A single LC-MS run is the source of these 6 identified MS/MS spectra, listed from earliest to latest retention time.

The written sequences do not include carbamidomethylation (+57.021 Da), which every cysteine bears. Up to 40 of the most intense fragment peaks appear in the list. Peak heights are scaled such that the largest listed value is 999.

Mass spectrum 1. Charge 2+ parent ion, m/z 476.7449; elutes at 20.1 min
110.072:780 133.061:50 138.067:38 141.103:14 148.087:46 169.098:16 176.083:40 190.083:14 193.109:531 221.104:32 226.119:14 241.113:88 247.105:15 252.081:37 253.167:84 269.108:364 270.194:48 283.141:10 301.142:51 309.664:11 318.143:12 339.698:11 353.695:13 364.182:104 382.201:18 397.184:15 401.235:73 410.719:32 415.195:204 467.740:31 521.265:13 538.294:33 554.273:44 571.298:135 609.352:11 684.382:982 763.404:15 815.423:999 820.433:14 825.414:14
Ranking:
  HMLRPAGGGG: 99%
Modified residues: none; Monoisotopic mass: 951.4709 Da; Intensity explained: 82%; Cleavages seen: 8 of 9; Precursor neutral mass: 951.475 Da
Annotation: {"133.061": "y2", "190.083": "y3", "247.105": "y4", "318.143": "y5", "415.195": "y6", "571.298": "y7", "684.382": "y8", "815.423": "y9", "269.108": "b2", "538.294": "b4", "353.695": "b6(2+)", "763.404": "b7", "820.433": "b8", "410.719": "b8(2+)", "554.273": "y7-NH3", "364.182": "b3-H2O", "521.265": "b4-NH3", "309.664": "b5-NH3(2+)", "241.113": "a2", "467.740": "precursor-H2O(2+)", "141.103": "int. PA-CO", "169.098": "int. PA", "226.119": "int. PAG", "270.194": "int. LR", "283.141": "int. PAGG", "401.235": "int. MLR", "110.072": "imm H"}

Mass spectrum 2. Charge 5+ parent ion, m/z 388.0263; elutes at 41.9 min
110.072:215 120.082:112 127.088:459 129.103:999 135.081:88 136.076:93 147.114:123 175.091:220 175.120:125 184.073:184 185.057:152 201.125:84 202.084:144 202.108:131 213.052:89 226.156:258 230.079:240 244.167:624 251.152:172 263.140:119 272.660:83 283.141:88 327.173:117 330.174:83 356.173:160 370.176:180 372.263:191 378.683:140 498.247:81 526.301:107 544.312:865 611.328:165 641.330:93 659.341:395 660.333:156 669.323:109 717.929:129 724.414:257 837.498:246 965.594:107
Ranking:
  AMATKFAHLKLLLRHAD: 90%
Modified residues: none; Monoisotopic mass: 1935.0877 Da; Intensity explained: 17%; Cleavages seen: 5 of 16; Precursor neutral mass: 1935.095 Da
Annotation: {"498.247": "y4", "611.328": "y5", "724.414": "y6", "837.498": "y7", "965.594": "y8", "175.091": "a2", "110.072": "imm H", "120.082": "imm F"}

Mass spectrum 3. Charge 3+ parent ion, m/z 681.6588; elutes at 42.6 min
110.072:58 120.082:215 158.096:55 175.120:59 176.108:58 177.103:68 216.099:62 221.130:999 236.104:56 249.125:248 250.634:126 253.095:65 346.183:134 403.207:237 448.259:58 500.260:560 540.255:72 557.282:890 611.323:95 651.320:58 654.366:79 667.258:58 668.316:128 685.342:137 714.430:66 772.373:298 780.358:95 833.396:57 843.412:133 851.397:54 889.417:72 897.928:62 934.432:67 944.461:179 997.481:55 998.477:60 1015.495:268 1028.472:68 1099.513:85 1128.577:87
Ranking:
  TFEDAVDHLATASQGPGGGGR: 99%
Modified residues: none; Monoisotopic mass: 2041.9453 Da; Intensity explained: 85%; Cleavages seen: 12 of 20; Precursor neutral mass: 2041.955 Da
Annotation: {"175.120": "y1", "346.183": "y4", "403.207": "y5", "500.260": "y6", "250.634": "y6(2+)", "557.282": "y7", "685.342": "y8", "772.373": "y9", "843.412": "y10", "944.461": "y11", "1015.495": "y12", "1128.577": "y13", "897.928": "y19(2+)", "249.125": "b2", "1028.472": "b9", "1099.513": "b10", "540.255": "y7-NH3", "668.316": "y8-NH3", "997.481": "y12-H2O", "998.477": "y12-NH3", "889.417": "y19-NH3(2+)", "221.130": "a2", "216.099": "int. SQ", "253.095": "int. DH", "110.072": "imm H", "120.082": "imm F"}

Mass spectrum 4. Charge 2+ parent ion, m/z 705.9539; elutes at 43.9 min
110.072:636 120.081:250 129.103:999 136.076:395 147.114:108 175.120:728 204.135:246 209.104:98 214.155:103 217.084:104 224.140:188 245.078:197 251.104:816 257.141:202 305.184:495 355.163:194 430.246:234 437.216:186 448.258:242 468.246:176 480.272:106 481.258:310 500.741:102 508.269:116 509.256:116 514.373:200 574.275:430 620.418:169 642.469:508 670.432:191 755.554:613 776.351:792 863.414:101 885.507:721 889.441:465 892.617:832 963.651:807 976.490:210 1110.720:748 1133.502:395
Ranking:
  ATKFAHLKLLLR: 99%
Modified residues: none; Monoisotopic mass: 1409.8871 Da; Intensity explained: 42%; Cleavages seen: 8 of 11; Precursor neutral mass: 1409.893 Da
Annotation: {"175.120": "y1", "514.373": "y4", "642.469": "y5", "755.554": "y6", "892.617": "y7", "963.651": "y8", "1110.720": "y9", "670.432": "y11(2+)", "448.258": "b4", "430.246": "b4-H2O", "209.104": "int. AH", "110.072": "imm H", "120.081": "imm F"}

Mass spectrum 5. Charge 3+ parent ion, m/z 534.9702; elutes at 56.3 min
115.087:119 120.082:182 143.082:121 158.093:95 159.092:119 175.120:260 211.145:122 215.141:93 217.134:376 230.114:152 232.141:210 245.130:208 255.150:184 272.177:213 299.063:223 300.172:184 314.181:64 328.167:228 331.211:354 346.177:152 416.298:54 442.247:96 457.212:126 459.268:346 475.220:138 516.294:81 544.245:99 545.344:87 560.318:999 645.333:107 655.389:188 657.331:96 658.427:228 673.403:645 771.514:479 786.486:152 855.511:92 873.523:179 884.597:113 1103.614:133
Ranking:
  AALPFTQ[+0.9840]SILTQVGR: 98%
Modified residues: deamidation on Q7; Monoisotopic mass: 1601.8777 Da; Intensity explained: 70%; Cleavages seen: 10 of 14; Precursor neutral mass: 1601.889 Da
Annotation: {"175.120": "y1", "232.141": "y2", "331.211": "y3", "459.268": "y4", "560.318": "y5", "673.403": "y6", "786.486": "y7", "873.523": "y8", "1103.614": "y10", "143.082": "b2", "158.093": "y1-NH3", "314.181": "y3-NH3", "442.247": "y4-NH3", "655.389": "y6-H2O", "855.511": "y8-H2O", "115.087": "a2", "211.145": "int. LP", "215.141": "int. LT", "217.134": "int. PF-CO", "230.114": "int. TQ", "245.130": "int. PF", "328.167": "int. PFT-H2O", "346.177": "int. PFT", "475.220": "int. PFTQ[+0.9840]", "120.082": "imm F"}
Likely also present: WLLLELKR (2+), giving b2 300.172, y3 416.298, y4 545.344, y5 658.427, y6 771.514, y7 884.597

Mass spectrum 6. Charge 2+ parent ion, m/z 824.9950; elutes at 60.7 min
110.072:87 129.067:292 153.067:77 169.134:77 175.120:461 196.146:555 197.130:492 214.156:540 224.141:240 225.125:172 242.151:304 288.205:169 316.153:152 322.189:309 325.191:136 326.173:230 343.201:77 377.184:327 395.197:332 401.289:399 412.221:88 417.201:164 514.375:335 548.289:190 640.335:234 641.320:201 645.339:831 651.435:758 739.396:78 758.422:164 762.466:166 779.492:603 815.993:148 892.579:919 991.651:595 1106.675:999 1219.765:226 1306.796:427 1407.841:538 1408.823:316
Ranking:
  QITSLDVLQHILIR: 99%
Modified residues: none; Monoisotopic mass: 1647.9672 Da; Intensity explained: 70%; Cleavages seen: 12 of 13; Precursor neutral mass: 1647.975 Da
Annotation: {"175.120": "y1", "288.205": "y2", "401.289": "y3", "514.375": "y4", "651.435": "y5", "779.492": "y6", "892.579": "y7", "991.651": "y8", "1106.675": "y9", "1219.765": "y10", "1306.796": "y11", "1407.841": "y12", "242.151": "b2", "343.201": "b3", "762.466": "y6-NH3", "224.141": "b2-H2O", "225.125": "b2-NH3", "325.191": "b3-H2O", "326.173": "b3-NH3", "412.221": "b4-H2O", "640.335": "b6-H2O", "641.320": "b6-NH3", "739.396": "b7-H2O", "214.156": "a2", "815.993": "precursor-H2O(2+)", "316.153": "int. SLD", "417.201": "int. TSLD", "110.072": "imm H"}

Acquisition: Sample species: Homo sapiens. Fragmentation used: HCD.